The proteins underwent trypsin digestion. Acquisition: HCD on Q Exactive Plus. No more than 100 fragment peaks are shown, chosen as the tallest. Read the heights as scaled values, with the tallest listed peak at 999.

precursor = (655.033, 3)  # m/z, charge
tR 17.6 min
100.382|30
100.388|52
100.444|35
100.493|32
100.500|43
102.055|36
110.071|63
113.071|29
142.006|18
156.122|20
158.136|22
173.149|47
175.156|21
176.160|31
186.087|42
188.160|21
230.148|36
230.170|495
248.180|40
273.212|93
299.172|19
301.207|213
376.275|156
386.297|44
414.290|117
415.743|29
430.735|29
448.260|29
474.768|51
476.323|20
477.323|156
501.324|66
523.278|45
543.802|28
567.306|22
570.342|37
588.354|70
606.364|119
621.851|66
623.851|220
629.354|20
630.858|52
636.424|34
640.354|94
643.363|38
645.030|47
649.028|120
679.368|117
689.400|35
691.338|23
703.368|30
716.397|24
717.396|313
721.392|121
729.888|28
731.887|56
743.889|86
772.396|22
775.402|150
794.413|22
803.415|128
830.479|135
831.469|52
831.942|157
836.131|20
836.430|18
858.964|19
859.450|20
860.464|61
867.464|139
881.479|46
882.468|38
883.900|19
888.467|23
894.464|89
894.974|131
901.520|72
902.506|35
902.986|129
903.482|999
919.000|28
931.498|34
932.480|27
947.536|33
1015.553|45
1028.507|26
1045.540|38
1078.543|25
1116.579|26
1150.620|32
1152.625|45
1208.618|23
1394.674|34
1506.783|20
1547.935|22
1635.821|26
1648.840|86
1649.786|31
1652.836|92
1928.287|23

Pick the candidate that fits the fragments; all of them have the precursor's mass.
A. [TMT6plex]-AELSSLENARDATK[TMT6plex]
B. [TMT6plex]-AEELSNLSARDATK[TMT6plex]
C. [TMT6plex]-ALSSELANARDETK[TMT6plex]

Choice C, [TMT6plex]-ALSSELANARDETK[TMT6plex].

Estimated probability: 99%
Explained peaks: 102.055 (immonium E) | 186.087 (AN internal) | 230.170 (whole tag) | 273.212 (a1) | 299.172 (LAN internal) | 301.207 (b1) | 376.275 (y1) | 386.297 (a2) | 414.290 (b2) | 430.735 (y5-17^2) | 474.768 (y6^2) | 477.323 (y2) | 501.324 (b3) | 523.278 (y7-17^2) | 567.306 (y8^2) | 570.342 (b4-18) | 588.354 (b4) | 606.364 (y3) | 621.851 (b10^2) | 623.851 (y9^2) | 649.028 (parent-18^3) | 679.368 (b11^2) | 689.400 (a5) | 717.396 (b5) | 721.392 (y4) | 731.887 (y11^2) | 743.889 (b12^2) | 775.402 (y12^2) | 794.413 (b13^2) | 830.479 (b6) | 831.942 (y13^2) | 860.464 (y5-17) | 901.520 (b7) | 931.498 (y6-17) | 1015.553 (b8) | 1045.540 (y7-17) | 1116.579 (y8-17)